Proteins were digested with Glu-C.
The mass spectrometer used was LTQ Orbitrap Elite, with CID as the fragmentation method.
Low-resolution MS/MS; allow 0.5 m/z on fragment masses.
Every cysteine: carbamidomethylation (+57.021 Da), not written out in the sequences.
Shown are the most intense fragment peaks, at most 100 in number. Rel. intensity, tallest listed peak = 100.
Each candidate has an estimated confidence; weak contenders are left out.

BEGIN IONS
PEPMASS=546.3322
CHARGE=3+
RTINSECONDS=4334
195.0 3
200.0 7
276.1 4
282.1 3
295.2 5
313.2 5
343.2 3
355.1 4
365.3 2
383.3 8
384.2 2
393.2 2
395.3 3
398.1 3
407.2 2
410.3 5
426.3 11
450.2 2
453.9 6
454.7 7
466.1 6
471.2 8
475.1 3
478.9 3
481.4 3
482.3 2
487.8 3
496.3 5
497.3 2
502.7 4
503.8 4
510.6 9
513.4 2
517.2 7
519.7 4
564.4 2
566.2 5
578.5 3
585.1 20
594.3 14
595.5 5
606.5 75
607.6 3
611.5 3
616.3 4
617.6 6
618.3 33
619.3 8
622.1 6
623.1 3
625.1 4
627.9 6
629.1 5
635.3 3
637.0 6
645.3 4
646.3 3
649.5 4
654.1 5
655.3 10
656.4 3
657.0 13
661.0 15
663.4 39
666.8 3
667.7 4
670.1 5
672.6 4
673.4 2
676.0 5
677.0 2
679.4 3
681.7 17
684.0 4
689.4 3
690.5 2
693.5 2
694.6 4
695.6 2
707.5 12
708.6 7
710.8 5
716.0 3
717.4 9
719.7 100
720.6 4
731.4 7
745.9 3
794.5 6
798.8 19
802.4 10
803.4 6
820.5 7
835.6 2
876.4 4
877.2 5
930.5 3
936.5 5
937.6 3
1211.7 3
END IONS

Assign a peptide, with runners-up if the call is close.
AKLLPAIKAIPNMKE
Confidence: 99%
Close rivals: n/a

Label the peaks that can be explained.
276.1 is y2 | 407.2 is y3 | 618.3 is y5 | 731.4 is y6 | 802.4 is y7 | 930.5 is y8 | 1211.7 is y11 | 606.5 is y11++ | 719.7 is y13++ | 200.0 is b2 | 313.2 is b3 | 426.3 is b4 | 594.3 is b6 | 707.5 is b7 | 835.6 is b8 | 510.6 is b10++ | 681.7 is b13++ | 295.2 is b3-H2O | 595.5 is b6 13C | 619.3 is y5 13C | 708.6 is b7 13C | 803.4 is y7 13C

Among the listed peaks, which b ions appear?
b2, b3, b4, b6, b7, b8, b10 and b13.

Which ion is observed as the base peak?
m/z 719.7, ion y13++, the last 13 residues (LLPAIKAIPNMKE), charge 2+.

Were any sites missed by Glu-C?
Zero.

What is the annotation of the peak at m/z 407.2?
The ion y3 accounts for m/z 407.2: the last 3 residues (MKE), charge 1+.